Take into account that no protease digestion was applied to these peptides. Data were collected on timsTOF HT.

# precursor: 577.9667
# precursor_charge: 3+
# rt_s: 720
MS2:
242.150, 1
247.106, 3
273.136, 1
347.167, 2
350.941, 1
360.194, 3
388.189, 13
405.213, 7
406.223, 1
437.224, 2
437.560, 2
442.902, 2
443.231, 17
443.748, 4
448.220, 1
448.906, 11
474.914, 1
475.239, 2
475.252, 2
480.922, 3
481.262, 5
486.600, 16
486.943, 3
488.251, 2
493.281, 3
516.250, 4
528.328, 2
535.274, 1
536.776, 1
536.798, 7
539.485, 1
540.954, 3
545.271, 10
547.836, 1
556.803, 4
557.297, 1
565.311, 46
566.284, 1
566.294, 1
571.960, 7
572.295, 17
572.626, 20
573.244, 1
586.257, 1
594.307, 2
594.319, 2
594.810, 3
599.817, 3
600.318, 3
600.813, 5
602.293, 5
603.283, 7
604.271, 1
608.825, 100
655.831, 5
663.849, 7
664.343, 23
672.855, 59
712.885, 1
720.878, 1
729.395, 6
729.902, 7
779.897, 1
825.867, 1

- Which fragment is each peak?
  {"y3": 347.167, "y4": 448.220, "y5": 545.271, "y5++": 273.136, "y6": 602.293, "y8++": 443.748, "y9++": 493.281, "y10++": 536.798, "y11++": 565.311, "y12++": 608.825, "y13++": 672.855, "y13+++": 448.906, "y14++": 729.395, "y14+++": 486.600, "y15+++": 540.954, "b3": 388.189, "b4": 516.250, "b5": 603.283, "b11++": 594.307, "y12-H2O++": 599.817, "y12-NH3++": 600.318, "y13-H2O++": 663.849, "y13-NH3++": 664.343, "y14-NH3++": 720.878, "b5-NH3": 586.257, "b10-H2O++": 556.803, "b10-NH3++": 557.297, "a2": 247.106, "a3": 360.194, "a4": 488.251, "p-H2O+++": 571.960, "p-NH3+++": 572.295, "int. LQ": 242.150, "int. YLQ": 405.213, "p-NH3+++ 13C": 572.626, "b11++ 13C": 594.810, "y14++ 13C": 729.902}

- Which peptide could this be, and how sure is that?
  [-17.0265]-QYLQSGSVRKGPTGDR, probability 0.99